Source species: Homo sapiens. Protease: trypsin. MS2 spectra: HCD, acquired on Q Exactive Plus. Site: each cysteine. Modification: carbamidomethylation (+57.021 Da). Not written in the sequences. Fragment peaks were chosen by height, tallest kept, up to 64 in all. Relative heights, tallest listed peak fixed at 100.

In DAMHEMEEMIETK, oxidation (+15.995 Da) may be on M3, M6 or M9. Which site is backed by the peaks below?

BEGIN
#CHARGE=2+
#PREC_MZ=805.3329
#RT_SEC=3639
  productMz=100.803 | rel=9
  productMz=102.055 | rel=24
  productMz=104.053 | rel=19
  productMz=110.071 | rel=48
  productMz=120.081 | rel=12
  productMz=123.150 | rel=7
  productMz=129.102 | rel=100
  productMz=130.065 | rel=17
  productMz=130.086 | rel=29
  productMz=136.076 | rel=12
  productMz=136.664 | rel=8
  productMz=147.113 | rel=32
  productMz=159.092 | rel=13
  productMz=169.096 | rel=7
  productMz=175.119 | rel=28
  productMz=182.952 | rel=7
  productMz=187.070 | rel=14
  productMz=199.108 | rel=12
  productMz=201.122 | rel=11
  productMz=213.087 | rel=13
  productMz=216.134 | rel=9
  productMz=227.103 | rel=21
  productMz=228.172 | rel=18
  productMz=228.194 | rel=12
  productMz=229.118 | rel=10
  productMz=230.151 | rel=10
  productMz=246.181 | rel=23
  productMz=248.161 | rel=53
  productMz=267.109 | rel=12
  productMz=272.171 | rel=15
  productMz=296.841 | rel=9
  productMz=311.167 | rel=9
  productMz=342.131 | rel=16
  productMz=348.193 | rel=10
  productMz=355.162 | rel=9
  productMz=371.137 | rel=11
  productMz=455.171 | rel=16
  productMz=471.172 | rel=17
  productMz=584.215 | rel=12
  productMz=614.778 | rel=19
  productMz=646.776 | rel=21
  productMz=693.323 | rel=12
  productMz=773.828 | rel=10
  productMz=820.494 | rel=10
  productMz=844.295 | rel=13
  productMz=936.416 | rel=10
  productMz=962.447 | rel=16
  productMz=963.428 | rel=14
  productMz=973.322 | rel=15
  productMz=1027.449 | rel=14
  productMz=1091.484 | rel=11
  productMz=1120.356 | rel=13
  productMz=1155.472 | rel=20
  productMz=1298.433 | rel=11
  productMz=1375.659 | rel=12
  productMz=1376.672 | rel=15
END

It sits on M9: DAMHEMEEM(+15.99)IETK. What is seen for b7+ at 844.295 and b8+ at 973.322 fits M9 and does not fit M6. M9 accounts for b4+ at 455.171, y10++ at 646.776 and y9+ at 1155.472, which M3 cannot do.

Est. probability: 90%
Alternative assignments: DAMHEM(+15.99)EEMIETK [10%]
Peaks accounted for (top candidate): 102.055: imm E; 104.053: imm M; 110.071: imm H; 129.102: y1-H2O+; 130.086: y1-NH3+; 147.113: y1+; 187.070: b2+; 230.151: y2-H2O+; 248.161: y2+; 455.171: b4+; 584.215: b5+; 614.778: y10-CH4SO++; 646.776: y10++; 844.295: b7+; 962.447: y8-CH4SO+; 973.322: b8+; 1091.484: y9-CH4SO+; 1120.356: b9+; 1155.472: y9+